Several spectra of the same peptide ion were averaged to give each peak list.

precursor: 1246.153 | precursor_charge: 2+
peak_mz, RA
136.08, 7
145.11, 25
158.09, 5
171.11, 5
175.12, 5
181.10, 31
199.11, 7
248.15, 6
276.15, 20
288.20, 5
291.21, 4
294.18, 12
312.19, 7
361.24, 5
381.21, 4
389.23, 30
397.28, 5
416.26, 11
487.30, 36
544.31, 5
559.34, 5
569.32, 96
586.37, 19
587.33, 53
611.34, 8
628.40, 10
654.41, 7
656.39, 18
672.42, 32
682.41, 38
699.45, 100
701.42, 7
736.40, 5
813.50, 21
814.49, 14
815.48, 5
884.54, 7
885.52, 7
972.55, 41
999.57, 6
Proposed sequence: [iTRAQ4plex]-MLPTIIADNAGYDSADLVAQLR
Assignment confidence: 0.99
Mods: an iTRAQ 4-plex tag on the N-terminus
Residues the ladder does not order: P3-T4, N9-D13, A15-D16
Fragment ions: {"y1+": 175.12, "y2+": 288.20, "y3+": 416.26, "y4+": 487.30, "y5+": 586.37, "y6+": 699.45, "y8+": 885.52, "y9+": 972.55, "b1+": 276.15, "b2+": 389.23, "b4+": 587.33, "b6+": 813.50, "b7+": 884.54, "b8+": 999.57, "y1-NH3+": 158.09, "b4-H2O+": 569.32, "b5-H2O+": 682.41, "a1+": 248.15, "a2+": 361.24, "a4+": 559.34, "internal VA": 171.11, "internal PT-H2O": 181.10, "internal PT": 199.11, "internal LPT-H2O": 294.18, "internal LPT": 312.19, "internal PTIIAD": 611.34, "immonium Y": 136.08, "intact tag": 145.11, "b6+ isotope": 814.49, "b6+ 2nd isotope": 815.48}

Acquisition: The specimen is from Plasmodium falciparum. Ions fragmented via HCD.